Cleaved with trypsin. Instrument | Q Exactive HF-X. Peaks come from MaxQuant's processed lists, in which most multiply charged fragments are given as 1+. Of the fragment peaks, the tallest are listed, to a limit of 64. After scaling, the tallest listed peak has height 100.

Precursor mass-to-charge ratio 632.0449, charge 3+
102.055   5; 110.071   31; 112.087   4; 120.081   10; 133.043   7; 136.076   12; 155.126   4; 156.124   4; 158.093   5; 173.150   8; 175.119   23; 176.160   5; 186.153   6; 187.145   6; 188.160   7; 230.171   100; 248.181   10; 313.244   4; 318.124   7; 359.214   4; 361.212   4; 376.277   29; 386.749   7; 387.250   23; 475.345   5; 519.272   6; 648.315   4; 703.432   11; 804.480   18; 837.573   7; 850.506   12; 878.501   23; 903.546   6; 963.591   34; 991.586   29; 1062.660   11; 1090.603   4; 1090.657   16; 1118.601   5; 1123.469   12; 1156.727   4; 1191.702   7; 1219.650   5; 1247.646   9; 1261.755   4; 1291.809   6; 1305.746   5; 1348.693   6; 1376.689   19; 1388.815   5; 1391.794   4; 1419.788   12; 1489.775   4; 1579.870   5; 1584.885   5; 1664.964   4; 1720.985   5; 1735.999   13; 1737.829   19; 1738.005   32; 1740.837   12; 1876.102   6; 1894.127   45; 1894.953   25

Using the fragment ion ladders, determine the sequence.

The neutral mass of the precursor (m/z 632.0449, 3+) is 1893.113 Da.

Starting from water plus a proton (19.018), the y series reads from the C-terminus:
y1 376.277: +357.259 = K(+229.16)
y2 475.345: +99.068 = V
y(n) 703.432: +228.087 = perhaps M + P, or N + N (order unknown)
y(n) 804.480: +101.048 = T
y(n) 903.546: +99.066 = V
Last y ion to whole peptide (MH+): 990.57 = a gap (residues unknown)

b series, N-terminal end first, starting from the mass of a proton (1.007):
b1 361.212: +360.205 = M with the terminal +229.16
b3 878.501: +517.289 = perhaps C(+57.02) + K(+229.16) (order unknown)
b4 991.586: +113.085 = L/I
b5 1090.657: +99.071 = V
b6 1191.702: +101.045 = T
b(n) 1305.746: +114.044 = perhaps N, or G + G
b(n) 1419.788: +114.042 = N
Remainder from the last b ion to MH+ minus water: 456.32 = perhaps K(+229.16) + V (order unknown)

That gives [+229.1629]-M(517.289 Da)LVT(114.044 Da)NVK[+229.1629]; these steps do not settle the rest. L = Leu or Ile.

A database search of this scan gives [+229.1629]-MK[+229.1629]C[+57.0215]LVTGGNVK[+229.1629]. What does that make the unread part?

517.289 = K[+229.1629]C[+57.0215] (calculated 517.289)
114.044 = GG (calculated 114.043)
The whole peptide comes to 1893.115 Da, against 1893.113 measured.

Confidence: 0.99
Ions assigned: Imm-C(cam) 133.043 | tag ion 230.171 | b1 361.212 | y1 376.277 | y2 475.345 | y5 703.432 | y6 804.480 | a3 850.506 | b3 878.501 | y7 903.546 | a4 963.591 | b4 991.586 | a5 1062.660 | b5 1090.657 | b6 1191.702 | b8 1305.746 | a9 1391.794 | b9 1419.788 | parent 1894.127